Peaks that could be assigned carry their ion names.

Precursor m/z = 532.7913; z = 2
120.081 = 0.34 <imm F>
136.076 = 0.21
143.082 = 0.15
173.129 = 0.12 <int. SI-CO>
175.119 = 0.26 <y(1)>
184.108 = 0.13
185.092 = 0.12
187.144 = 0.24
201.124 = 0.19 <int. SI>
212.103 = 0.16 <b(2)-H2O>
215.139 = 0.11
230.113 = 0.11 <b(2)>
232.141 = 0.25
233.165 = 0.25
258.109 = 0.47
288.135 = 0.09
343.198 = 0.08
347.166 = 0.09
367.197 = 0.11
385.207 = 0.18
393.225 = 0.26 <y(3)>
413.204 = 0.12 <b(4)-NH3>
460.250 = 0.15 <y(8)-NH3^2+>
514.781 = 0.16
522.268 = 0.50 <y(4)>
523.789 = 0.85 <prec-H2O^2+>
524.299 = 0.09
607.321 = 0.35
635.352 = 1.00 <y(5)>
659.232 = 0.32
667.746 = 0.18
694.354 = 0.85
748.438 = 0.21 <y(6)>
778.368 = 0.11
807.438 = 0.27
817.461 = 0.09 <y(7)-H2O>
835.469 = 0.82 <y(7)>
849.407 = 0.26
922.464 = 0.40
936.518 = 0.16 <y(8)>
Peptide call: QTSILEAFR
Estimated probability: 99%
Chemical formula: C47H77N13O15 | Calculated monoisotopic mass: 1063.5662 Da | Intensity explained: 49% | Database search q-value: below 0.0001 | Precursor neutral mass: 1063.568 Da

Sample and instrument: Species: Moorella thermoacetica ATCC 39073. Conditions of this sample: strain: ATCC 39073. Peptides were generated by digestion with trypsin. How were the spectra acquired? On Orbitrap Fusion Lumos, using HCD.